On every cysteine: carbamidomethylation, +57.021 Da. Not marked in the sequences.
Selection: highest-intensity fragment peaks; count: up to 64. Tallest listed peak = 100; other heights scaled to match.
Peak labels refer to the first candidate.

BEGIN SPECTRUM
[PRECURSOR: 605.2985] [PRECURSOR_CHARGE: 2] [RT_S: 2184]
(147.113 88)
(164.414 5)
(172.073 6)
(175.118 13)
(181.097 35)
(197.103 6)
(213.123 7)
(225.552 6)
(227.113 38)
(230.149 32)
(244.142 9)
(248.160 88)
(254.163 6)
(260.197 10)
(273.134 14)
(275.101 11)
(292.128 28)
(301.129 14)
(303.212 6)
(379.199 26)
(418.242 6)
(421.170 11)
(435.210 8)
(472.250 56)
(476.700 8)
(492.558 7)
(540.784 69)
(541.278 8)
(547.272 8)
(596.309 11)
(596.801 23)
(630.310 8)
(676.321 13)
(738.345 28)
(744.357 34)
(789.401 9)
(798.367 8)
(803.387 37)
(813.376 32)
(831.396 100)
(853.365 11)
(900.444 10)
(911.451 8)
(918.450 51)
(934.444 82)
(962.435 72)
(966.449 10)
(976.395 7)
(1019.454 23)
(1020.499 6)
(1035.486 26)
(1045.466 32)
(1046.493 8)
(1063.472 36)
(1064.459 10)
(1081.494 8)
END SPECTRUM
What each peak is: 147.113 y1, 172.073 internal-GN, 227.113 b2-NH3, 230.149 y2-H2O, 244.142 b2, 248.160 y2, 379.199 y3, 472.250 b4, 630.310 b6, 738.345 y7, 744.357 b7, 813.376 b8-H2O, 831.396 b8, 853.365 y8, 934.444 a9, 962.435 b9, 966.449 y9, 1035.486 a10, 1045.466 b10-H2O, 1063.472 b10
Best hit: SRLDTGNSMTK [very high]
Monoisotopic mass: 1208.5819 Da; Share of listed intensity explained: 61%; Protein's organism: Homo sapiens; Measured neutral mass: 1208.582 Da; Stretches of unproven order: S1-R2, T5-G6

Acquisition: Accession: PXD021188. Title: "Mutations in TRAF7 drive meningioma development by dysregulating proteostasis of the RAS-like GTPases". This sample is of Homo sapiens origin. Sample details: material: primary meningeal cells; extract: tryptic digest, total proteome. Proteolytic enzyme: trypsin. The mass spectrometer used for acquisition was Q Exactive HF.